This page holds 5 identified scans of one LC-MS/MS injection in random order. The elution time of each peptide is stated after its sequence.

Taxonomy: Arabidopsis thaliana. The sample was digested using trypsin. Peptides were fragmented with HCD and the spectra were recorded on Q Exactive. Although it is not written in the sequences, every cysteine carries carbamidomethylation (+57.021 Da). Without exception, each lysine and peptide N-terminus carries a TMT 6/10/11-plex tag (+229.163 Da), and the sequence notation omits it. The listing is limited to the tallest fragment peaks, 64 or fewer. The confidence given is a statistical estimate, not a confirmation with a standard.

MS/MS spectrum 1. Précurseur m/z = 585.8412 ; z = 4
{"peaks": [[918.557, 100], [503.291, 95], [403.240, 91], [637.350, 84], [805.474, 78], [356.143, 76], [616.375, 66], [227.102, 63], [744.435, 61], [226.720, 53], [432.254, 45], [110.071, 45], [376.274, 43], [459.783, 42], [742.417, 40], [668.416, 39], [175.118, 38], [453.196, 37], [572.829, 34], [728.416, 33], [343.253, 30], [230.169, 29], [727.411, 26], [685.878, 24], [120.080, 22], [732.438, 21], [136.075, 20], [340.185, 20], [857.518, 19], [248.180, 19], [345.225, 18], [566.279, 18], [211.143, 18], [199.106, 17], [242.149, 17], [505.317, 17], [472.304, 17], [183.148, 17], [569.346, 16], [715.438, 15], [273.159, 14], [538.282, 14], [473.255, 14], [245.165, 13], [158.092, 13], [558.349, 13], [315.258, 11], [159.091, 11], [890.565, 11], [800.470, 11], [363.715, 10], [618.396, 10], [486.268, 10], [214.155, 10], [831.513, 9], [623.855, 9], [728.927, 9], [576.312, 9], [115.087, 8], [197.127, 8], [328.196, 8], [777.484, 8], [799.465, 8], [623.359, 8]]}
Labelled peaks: 175.118 y1 +R; 345.225 y3 +GL; 432.254 y4 +S; 503.291 y5 +A; 616.375 y6 +L; 744.435 y7 +Q; 857.518 y8 +L; 343.253 b1 +I; 569.346 b3 +PE; 668.416 b4 +V; 805.474 b5 +H; 403.240 b5 2+; 918.557 b6 +I; 459.783 b6 2+; 572.829 b8 2+ +PE; 637.350 b9 2+ +E; 685.878 b10 2+ +P; 742.417 b11 2+ +I; 158.092 y1-NH3; 328.196 y3-NH3; 486.268 y5-NH3; 727.411 y7-NH3; 363.715 y7-H2O 2+; 315.258 a1; 777.484 a5; 890.565 a6; 183.148 internal IP-CO; 199.106 internal PE-CO; 211.143 internal IP; 214.155 internal LQ-CO; 227.102 internal PE; 242.149 internal LQ; 340.185 internal IPE; 356.143 internal PEE; 453.196 internal PEEP; 566.279 internal PEEPI; 576.312 internal PEVHI; 110.071 Imm-H; 230.169 intact tag
Interpretation: IPEVHIPEEPILQLASGLR, probability 0.90; alternatively IPEVHIPEEPLLQLASGLR, probability 0.10
Mass alone cannot separate the I and L versions.
Recorded at 50.0 min

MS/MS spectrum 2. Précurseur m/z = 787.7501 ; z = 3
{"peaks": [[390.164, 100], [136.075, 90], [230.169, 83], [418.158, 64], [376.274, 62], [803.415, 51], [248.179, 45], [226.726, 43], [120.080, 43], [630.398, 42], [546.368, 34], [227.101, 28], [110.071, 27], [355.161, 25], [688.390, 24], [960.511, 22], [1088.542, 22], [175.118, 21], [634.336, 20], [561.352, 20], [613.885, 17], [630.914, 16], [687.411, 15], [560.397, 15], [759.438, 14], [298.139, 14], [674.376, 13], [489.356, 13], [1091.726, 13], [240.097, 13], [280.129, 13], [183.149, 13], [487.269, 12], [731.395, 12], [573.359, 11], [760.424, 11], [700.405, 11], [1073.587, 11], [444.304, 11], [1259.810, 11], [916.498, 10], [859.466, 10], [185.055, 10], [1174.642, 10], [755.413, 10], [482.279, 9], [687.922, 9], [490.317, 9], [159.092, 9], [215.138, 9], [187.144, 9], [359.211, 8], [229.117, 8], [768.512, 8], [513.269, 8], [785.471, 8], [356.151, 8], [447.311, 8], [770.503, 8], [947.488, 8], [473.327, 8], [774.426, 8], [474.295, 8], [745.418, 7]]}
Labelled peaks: 175.118 y1 +R; 630.398 y6; 745.418 y7 +D; 859.466 y8 +N; 960.511 y9 +T; 1073.587 y10 +I; 1174.642 y11 +T; 474.295 b2 +ML; 573.359 b3 +V; 688.390 b4 +D; 803.415 b5 +D; 916.498 b6 +I; 1088.542 b8 +GD; 230.169 intact tag
Interpretation: MLVDDIGDVTITNDGATILR, probability 0.99
Recorded at 44.8 min

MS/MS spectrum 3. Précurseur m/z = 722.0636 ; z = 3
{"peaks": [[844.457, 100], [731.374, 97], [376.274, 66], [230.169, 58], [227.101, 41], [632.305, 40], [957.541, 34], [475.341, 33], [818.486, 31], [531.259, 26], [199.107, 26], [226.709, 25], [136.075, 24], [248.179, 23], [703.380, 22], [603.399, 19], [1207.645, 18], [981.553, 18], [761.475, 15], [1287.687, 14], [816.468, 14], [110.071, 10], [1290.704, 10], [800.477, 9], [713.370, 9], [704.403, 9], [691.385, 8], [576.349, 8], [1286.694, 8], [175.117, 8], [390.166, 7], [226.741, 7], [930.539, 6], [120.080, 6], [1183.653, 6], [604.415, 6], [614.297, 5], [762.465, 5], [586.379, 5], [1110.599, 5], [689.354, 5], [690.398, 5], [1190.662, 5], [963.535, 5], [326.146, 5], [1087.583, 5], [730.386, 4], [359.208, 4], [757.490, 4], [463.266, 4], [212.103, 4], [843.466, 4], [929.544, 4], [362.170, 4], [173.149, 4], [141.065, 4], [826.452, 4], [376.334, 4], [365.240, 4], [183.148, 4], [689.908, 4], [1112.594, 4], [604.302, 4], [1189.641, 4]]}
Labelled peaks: 376.274 y1 +K; 475.341 y2 +V; 603.399 y3 +Q; 761.475 y5 +GT; 818.486 y6 +G; 981.553 y7 +Y; 1110.599 y8 +E; 1207.645 y9 +P; 359.208 b1 +E; 531.259 b3 +GD; 632.305 b4 +T; 731.374 b5 +V; 844.457 b6 +L; 957.541 b7 +L; 586.379 y3-NH3; 800.477 y6-H2O; 963.535 y7-H2O; 1189.641 y9-H2O; 614.297 b4-H2O; 713.370 b5-H2O; 826.452 b6-H2O; 604.302 a4; 703.380 a5; 816.468 a6; 929.544 a7; 199.107 internal PE-CO; 227.101 internal PE; 390.166 internal PEY; 136.075 Imm-Y; 230.169 intact tag; 1190.662 y9-H2O M+1
Interpretation: EGDTVLLPEYGGTQVK, probability 0.99
Recorded at 30.4 min

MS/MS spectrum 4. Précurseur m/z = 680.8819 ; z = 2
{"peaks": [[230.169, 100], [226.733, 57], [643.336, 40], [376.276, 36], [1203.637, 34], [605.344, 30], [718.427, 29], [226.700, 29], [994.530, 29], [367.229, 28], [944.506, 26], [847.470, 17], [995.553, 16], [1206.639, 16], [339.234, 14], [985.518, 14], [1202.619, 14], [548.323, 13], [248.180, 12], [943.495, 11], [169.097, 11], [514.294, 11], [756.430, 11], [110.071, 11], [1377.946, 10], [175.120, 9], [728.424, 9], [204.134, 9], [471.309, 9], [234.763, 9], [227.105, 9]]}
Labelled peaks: 376.276 y1 +K; 548.323 y3 +GD; 605.344 y4 +G; 718.427 y5 +I; 847.470 y6 +E; 994.530 y7 +F; 367.229 b1 +H; 514.294 b2 +F; 643.336 b3 +E; 756.430 b4 +I; 339.234 a1; 728.424 a4; 110.071 Imm-H; 230.169 intact tag
Interpretation: HFEIGGDK, probability 0.99
Recorded at 13.9 min

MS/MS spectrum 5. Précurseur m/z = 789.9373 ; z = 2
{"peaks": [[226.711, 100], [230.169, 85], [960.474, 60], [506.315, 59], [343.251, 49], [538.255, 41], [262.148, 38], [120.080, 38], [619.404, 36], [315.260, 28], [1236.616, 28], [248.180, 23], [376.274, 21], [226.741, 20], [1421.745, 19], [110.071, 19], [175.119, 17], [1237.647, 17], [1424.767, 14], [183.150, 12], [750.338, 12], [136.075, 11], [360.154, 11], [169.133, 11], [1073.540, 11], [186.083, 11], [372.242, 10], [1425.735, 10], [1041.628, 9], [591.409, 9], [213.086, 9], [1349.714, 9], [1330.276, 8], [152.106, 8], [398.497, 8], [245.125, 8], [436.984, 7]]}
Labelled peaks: 175.119 y1 +R; 262.148 y2 +S; 538.255 y4 +FE; 750.338 y6 +PD; 960.474 y8 +PL; 1073.540 y9 +I; 1236.616 y10 +Y; 343.251 b1 +I; 506.315 b2 +Y; 619.404 b3 +I; 1041.628 b7; 245.125 y2-NH3; 315.260 a1; 591.409 a3; 213.086 internal PD; 360.154 internal PDF; 120.080 Imm-F; 136.075 Imm-Y; 230.169 intact tag
Interpretation: IYIPLPDFESR, probability 0.99
Recorded at 46.3 min